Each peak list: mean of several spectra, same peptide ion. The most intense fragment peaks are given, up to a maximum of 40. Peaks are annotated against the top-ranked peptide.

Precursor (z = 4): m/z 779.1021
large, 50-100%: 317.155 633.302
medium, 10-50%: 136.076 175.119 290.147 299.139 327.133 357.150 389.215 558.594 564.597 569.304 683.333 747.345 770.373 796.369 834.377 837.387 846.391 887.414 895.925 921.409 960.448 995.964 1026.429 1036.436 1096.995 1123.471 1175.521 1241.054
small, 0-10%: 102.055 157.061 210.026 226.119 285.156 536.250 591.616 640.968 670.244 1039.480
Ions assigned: y1 at 175.119; y2 at 290.147; y3 at 389.215; y4 at 536.250; y5 at 633.302; y5++ at 317.155; y6 at 747.345; y7 at 834.377; y8 at 921.409; y9 at 1036.436; b2 at 327.133; b5 at 670.244; b8 at 1026.429; b9 at 1123.471; b14++ at 846.391; b14+++ at 564.597; b15++ at 895.925; b16++ at 960.448; b17++ at 995.964; b18++ at 1039.480; b19++ at 1096.995; b22++ at 1241.054; y5-CH4SO at 569.304; y5-CH4SO++ at 285.156; y7-CH4SO at 770.373; b14-H2O++ at 837.387; b15-NH3++ at 887.414; b21-NH3++ at 1175.521; a2 at 299.139; int PQ at 226.119; Imm-E at 102.055; Imm-Y at 136.076
Hits: {"YYNNDAREPKNPQTVEASDSSNPM[+15.9949]VDR": "near certain"}
Mods: oxidation on M24; Molecular formula: C128H197N39O50S; Monoisotopic mass: 3112.3792 Da; Cleavages seen: 17 of 26; Residues whose order the peaks leave open: N3-D5, A6-E8, K10-T14

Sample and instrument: This one is from Escherichia coli. The fragmentation method was HCD.